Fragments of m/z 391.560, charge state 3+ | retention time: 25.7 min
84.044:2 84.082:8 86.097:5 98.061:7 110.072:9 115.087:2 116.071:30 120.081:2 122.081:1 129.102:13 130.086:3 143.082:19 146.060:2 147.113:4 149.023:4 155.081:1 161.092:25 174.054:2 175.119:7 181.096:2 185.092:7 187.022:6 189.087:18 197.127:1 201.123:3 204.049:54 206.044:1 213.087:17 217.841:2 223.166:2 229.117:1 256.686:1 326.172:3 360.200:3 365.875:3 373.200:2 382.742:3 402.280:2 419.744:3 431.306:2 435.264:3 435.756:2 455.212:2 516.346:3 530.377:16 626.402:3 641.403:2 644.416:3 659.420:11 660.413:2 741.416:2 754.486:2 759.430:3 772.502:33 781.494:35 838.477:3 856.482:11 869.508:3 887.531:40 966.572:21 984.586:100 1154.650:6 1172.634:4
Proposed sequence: STPDLEVRKK - 0.99
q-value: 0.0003
From protein: Coatomer subunit beta (COPB1, P53618)
Protein's organism: Homo sapiens
Precursor neutral mass: 1171.658 Da
Identified fragments:
84.044	immonium E-H2O
84.082	immonium K-NH3
86.097	immonium L/I
129.102	y1-H2O
130.086	y1-NH3
147.113	y1
161.092	a2
185.092	int(PD-CO)
189.087	b2
201.123	int(DL-CO)
213.087	int(PD)
229.117	int(DL)
326.172	int(PDL)
431.306	y3
435.264	y7-H2O(2+)
435.756	y7-NH3(2+)
455.212	int(PDLE)
530.377	y4
659.420	y5
754.486	y6-H2O
772.502	y6
887.531	y7
966.572	y8-H2O
984.586	y8

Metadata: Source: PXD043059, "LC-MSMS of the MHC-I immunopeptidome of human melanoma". The sample was sourced from Homo sapiens. Sample conditions: extract: MHC class I immunoprecipitated peptides. Measurement was carried out with no protease digestion. The spectra were recorded on orbitrap.